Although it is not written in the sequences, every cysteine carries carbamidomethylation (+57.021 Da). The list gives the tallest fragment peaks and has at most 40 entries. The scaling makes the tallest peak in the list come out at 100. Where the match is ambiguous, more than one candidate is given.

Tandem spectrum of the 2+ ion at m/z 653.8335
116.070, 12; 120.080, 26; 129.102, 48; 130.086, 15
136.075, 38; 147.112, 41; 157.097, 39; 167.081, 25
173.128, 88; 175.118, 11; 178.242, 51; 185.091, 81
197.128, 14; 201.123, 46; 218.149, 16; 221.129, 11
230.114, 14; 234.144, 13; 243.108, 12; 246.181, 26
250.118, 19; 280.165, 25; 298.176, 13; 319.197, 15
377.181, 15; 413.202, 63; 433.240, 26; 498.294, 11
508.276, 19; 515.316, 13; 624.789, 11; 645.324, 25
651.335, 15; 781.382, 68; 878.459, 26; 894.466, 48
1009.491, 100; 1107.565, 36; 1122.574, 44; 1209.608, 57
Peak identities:
- y1 +K, 147.11
- y2 +A, 218.15
- y3 +T, 319.20
- y4 +N, 433.24
- y7 +SNF, 781.38
- y8 +L, 894.47
- y9 +D, 1009.49
- y10 +I, 1122.57
- y11 +S, 1209.61
- b2 +PS, 185.09
- b3 +I, 298.18
- b4 +D, 413.20
- y1-H2O, 129.10
- y1-NH3, 130.09
- y2-NH3, 201.12
- b2-H2O, 167.08
- b3-H2O, 280.17
- b5-H2O, 508.28
- a2, 157.10
- precursor-NH3++, 645.32
- F immonium, 120.08
Proposed peptide: PSIDLSNFNTAK (near certain)
Mods: none
Precursor error: -3.1 ppm
Matched intensity: 66%
Observed mass: 1305.652 Da
Cleavage: one end was not made by the enzyme
Stretches of unproven order: S6-F8

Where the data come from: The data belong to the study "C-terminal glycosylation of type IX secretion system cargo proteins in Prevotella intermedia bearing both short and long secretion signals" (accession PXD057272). The specimen is from Prevotella intermedia ATCC 25611 = DSM 20706. The sample: strain: ATCC 25611; medium: brain-heart infusion and tryptic soy broth with hemin, vitamin K and cysteine; time: 24 h growth. enzyme=trypsin. Spectra from Orbitrap Fusion Lumos, fragmentation method HCD.